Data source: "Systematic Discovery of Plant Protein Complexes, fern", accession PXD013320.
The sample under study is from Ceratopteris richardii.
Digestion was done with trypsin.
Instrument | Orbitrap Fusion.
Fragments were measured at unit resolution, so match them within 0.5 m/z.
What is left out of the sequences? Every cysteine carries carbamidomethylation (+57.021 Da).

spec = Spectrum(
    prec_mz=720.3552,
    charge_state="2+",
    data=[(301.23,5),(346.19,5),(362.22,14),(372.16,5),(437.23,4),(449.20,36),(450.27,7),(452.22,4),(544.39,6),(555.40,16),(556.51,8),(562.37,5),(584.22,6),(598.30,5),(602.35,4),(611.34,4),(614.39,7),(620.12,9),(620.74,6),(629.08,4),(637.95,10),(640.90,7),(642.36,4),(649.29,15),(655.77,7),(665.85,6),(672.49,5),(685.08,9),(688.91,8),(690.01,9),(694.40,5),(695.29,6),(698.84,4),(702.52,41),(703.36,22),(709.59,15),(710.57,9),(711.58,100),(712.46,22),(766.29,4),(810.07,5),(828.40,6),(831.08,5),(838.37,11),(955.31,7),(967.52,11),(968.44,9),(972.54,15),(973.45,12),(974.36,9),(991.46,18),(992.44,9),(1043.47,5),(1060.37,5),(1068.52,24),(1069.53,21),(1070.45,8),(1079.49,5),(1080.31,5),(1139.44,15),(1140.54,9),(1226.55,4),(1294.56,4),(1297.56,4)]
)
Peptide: AAGTATEEFLSSQK (very high)
PTMs: none | Elemental formula: C61H98N16O24 | Calculated mass: 1438.6940 Da | Explained intensity: 49% | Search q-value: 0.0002 | Protein: HP domain-containing protein (KP509_23G079800, A0A8T2S3K6) | Residues: 306-319 | Species: Ceratopteris richardii | Residues whose order the peaks leave open: G3-T4, E8-F9, S12-K14
Peaks accounted for:
y3 362.22
y4 449.20
y5 562.37
y7 838.37
y8 967.52
y9 1068.52
y10 1139.44
y12 1297.56
y12^2 649.29
y13^2 685.08
b4 301.23
b5 372.16
b7 602.35
b10 991.46
y5-H2O 544.39
b7-H2O 584.22
prec-H2O^2 711.58
y4 M+1 450.27
y8 M+1 968.44
b10 M+1 992.44
y9 M+1 1069.53
y10 M+1 1140.54